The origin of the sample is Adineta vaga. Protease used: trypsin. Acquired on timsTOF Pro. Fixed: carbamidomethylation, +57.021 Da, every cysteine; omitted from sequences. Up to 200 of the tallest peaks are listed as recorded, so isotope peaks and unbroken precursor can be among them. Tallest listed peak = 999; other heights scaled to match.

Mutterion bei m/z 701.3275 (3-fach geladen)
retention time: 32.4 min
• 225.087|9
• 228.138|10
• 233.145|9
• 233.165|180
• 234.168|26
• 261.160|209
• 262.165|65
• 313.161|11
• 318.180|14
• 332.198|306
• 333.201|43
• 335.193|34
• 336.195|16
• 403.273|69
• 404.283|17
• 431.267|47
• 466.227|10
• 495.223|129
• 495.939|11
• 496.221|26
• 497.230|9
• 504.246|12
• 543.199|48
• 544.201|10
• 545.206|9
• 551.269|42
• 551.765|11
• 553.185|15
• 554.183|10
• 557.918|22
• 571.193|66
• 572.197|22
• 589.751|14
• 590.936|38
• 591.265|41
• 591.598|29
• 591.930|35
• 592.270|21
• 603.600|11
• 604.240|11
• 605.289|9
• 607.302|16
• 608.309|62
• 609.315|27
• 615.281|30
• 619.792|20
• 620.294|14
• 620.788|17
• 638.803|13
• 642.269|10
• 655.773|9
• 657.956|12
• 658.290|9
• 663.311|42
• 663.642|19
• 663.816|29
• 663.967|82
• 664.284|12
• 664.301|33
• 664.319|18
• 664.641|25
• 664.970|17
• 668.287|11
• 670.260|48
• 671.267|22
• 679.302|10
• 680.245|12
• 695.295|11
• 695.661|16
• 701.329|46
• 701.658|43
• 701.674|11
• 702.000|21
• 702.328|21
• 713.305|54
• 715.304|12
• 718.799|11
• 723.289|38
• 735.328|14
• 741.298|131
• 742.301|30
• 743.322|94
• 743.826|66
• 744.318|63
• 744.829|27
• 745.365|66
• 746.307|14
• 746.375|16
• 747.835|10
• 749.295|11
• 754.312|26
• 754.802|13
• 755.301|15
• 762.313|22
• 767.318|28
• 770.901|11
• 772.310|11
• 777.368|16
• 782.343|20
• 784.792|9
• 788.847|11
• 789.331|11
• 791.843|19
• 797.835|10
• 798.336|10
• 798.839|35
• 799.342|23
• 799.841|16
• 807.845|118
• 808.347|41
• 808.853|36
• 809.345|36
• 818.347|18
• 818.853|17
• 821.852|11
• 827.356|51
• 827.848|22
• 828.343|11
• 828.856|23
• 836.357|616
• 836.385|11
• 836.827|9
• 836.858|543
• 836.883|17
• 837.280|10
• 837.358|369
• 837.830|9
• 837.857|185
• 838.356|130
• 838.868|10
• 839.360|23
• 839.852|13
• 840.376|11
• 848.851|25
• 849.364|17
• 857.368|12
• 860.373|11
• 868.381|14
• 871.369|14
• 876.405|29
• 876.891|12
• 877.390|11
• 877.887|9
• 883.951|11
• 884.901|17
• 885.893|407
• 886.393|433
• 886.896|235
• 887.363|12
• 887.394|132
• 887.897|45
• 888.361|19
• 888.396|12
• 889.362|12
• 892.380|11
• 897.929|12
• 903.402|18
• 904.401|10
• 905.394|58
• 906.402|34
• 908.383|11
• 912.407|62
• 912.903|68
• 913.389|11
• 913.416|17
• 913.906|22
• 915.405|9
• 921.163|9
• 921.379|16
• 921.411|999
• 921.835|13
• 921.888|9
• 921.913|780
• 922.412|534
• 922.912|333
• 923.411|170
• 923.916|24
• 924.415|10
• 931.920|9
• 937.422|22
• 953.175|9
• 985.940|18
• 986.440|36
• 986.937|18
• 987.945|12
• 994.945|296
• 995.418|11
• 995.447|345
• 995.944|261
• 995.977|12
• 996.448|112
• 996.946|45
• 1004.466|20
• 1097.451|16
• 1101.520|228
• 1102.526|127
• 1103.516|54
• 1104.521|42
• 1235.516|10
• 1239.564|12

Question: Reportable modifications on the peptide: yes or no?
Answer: No, none.

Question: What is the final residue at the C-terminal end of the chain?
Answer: K, that is, lysine.

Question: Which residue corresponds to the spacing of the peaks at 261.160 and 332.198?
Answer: The gap amounts to 71.038; the matching residue is alanine (A) at residue mass 71.037.

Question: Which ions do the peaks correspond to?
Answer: 233.165 = a2+ | 234.168 = a2+ iso1 | 261.160 = b2+ | 262.165 = b2+ iso1 | 318.180 = int(FAV) | 332.198 = b3+ | 333.201 = b3+ iso1 | 335.193 = y3+ | 336.195 = y3+ iso1 | 403.273 = a4+ | 431.267 = b4+ | 495.223 = y4+ | 551.269 = y9++ | 551.765 = y9++ iso1 | 607.302 = int(PVCHL) | 608.309 = y5+ | 609.315 = y5+ iso1 | 619.792 = y10++ | 620.294 = y10++ iso1 | 663.311 = y11++ | 663.816 = y11++ iso1 | 679.302 = b12++ | 701.329 = precursor+++ | 701.658 = precursor+++ iso1 | 743.322 = y12++ | 743.826 = y12++ iso1 | 745.365 = y6+ | 746.375 = y6+ iso1 | 747.835 = b13++ | 777.368 = b7+ | 798.839 = y13-H2O++ | 799.342 = y13-H2O++ iso1 | 799.841 = y13-H2O++ iso2 | 807.845 = y13++ | 808.347 = y13++ iso1 | 808.853 = y13++ iso2 | 827.356 = y14-H2O++ | 836.357 = y14++ | 836.858 = y14++ iso1 | 837.358 = y14++ iso2 | 837.857 = y14++ iso3 | 876.891 = y15-H2O++ | 877.390 = y15-H2O++ iso1 | 877.887 = y15-H2O++ iso2 | 885.893 = y15++ | 886.393 = y15++ iso1 | 886.896 = y15++ iso2 | 887.394 = y15++ iso3 | 888.361 = y7-NH3+ | 889.362 = y7-NH3+ iso1 | 905.394 = y7+ | 906.402 = y7+ iso1 | 912.407 = y16-H2O++ | 912.903 = y16-H2O++ iso1 | 921.411 = y16++ | 921.913 = y16++ iso1 | 922.412 = y16++ iso2 | 922.912 = y16++ iso3 | 985.940 = y17-H2O++ | 986.440 = y17-H2O++ iso1 | 986.937 = y17-H2O++ iso2 | 994.945 = y17++ | 995.447 = y17++ iso1 | 995.944 = y17++ iso2 | 996.448 = y17++ iso3 | 1004.466 = y8+ | 1101.520 = y9+ | 1102.526 = y9+ iso1

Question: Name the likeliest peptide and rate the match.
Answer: IFAVGECSHPVCHLCSTK - very strong

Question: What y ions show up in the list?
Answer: y3, y4, y5, y6, y7, y8, y9, y10, y11, y12, y13, y14, y15, y16 and y17.

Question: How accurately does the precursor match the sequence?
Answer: From the calculated m/z, 701.3254, an error of +3.0 ppm follows.

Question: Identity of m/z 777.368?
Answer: At m/z 777.368: b7+, corresponding to the first 7 residues (IFAVGEC), charge 1+.

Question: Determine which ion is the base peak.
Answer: Identity of m/z 921.411: y16++ - the last 16 residues (AVGECSHPVCHLCSTK), charge 2+.